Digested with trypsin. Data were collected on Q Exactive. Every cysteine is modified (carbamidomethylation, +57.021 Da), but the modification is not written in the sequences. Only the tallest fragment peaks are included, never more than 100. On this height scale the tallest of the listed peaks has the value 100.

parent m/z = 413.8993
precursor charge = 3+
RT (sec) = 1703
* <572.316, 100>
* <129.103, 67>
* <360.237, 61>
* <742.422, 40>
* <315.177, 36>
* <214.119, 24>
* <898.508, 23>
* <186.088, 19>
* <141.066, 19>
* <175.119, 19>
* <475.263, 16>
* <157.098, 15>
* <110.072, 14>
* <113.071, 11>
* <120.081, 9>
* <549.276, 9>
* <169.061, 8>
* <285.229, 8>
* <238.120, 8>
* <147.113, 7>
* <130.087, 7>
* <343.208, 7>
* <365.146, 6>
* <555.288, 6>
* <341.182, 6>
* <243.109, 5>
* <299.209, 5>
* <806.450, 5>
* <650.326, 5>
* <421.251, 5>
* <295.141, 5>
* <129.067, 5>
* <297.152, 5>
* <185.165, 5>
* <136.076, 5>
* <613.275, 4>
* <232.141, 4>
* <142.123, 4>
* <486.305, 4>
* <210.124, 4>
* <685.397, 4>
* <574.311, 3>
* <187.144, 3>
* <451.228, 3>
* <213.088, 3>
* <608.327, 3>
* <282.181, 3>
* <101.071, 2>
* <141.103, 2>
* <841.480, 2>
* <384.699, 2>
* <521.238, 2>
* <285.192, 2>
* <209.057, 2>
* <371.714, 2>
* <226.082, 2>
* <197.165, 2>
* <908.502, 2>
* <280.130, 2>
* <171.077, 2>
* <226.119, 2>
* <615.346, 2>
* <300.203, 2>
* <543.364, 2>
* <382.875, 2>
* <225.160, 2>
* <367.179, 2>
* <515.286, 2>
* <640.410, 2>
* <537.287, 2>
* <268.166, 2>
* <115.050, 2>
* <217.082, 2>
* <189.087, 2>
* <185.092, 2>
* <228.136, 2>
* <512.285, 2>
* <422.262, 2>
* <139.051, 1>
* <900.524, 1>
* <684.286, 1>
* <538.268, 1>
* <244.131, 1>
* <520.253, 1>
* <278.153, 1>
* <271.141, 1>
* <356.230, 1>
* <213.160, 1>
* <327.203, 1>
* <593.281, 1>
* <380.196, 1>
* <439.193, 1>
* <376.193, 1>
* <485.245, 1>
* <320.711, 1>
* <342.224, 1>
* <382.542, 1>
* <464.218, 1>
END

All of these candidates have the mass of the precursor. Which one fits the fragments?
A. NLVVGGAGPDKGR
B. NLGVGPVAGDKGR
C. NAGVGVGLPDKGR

NAGVGVGLPDKGR, candidate C. A count of matched b and y ions gives 8 for A, 5 for B and 14 for C.

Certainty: firm
Marked peaks: 572.32 y5+, 129.10 GV-CO internal, 360.24 y3+, 742.42 y7+, 214.12 GVG internal, 898.51 y9+, 186.09 b2+, 175.12 y1+, 475.26 y4+, 157.10 GV internal, 169.06 b2-NH3+, 343.21 y6++, 555.29 b7+, 341.18 PDK internal, 243.11 b3+, 421.25 y8++, 129.07 AG internal, 232.14 y2+, 685.40 y6+, 213.09 PD internal, 101.07 AG-CO internal, 371.71 y7++, 226.08 b3-NH3+, 268.17 GLP internal, 185.09 PD-CO internal, 228.14 AGV internal, 538.27 b7-NH3+, 244.13 DK internal, 327.20 GVGL internal, 342.22 y3-H2O+